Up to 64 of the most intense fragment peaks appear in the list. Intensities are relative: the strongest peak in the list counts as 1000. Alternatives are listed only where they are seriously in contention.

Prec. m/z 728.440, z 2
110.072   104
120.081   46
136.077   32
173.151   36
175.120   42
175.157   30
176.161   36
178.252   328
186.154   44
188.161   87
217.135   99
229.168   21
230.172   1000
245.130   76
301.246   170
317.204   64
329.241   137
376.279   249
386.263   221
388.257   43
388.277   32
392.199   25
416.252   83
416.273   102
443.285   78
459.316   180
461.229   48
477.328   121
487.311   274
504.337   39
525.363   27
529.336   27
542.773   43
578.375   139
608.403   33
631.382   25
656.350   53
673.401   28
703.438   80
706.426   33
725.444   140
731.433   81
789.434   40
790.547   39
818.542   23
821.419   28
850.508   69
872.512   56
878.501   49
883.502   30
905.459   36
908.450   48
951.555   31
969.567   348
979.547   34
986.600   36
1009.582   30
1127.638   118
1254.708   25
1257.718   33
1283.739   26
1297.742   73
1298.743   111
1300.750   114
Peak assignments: {"376.279": "y1", "477.328": "y2", "578.375": "y3", "725.444": "y4", "872.512": "y5", "969.567": "y6", "1127.638": "y8", "329.241": "b1", "386.263": "b2", "487.311": "b3", "731.433": "b5", "878.501": "b6", "979.547": "b7", "951.555": "y6-H2O", "301.246": "a1", "459.316": "a3", "703.438": "a5", "850.508": "a6", "217.135": "internal-PF-CO", "245.130": "internal-PF", "392.199": "internal-PFF", "120.081": "imm. F", "230.172": "intact tag"}
Plausible peptides:
#1 [TMT6plex]-VGTPFFTTK[TMT6plex]	0.99
Modified residues: a TMT 6/10/11-plex tag on the N-terminus and a TMT 6/10/11-plex tag on K9 | Chemical formula: C64[13C]8H112N12[15N]2O17 | Theoretical neutral mass: 1454.8539 Da | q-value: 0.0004 | Protein's organism: Desulfitobacterium hafniense | Order taken from the database: none

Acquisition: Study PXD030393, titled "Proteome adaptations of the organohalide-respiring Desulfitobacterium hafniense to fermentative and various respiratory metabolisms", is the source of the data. Organism(s): Desulfitobacterium hafniense DCB-2. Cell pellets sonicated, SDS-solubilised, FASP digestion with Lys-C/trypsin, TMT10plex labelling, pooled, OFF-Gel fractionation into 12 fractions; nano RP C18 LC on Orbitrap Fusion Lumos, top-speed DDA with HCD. Experimental condition: strain: DCB-2; material: cells; extract: OFF-Gel peptide fraction; fraction: 12. The protease used was trypsin. Mass spectrometer: Orbitrap Fusion Lumos. Fragmentation method: HCD.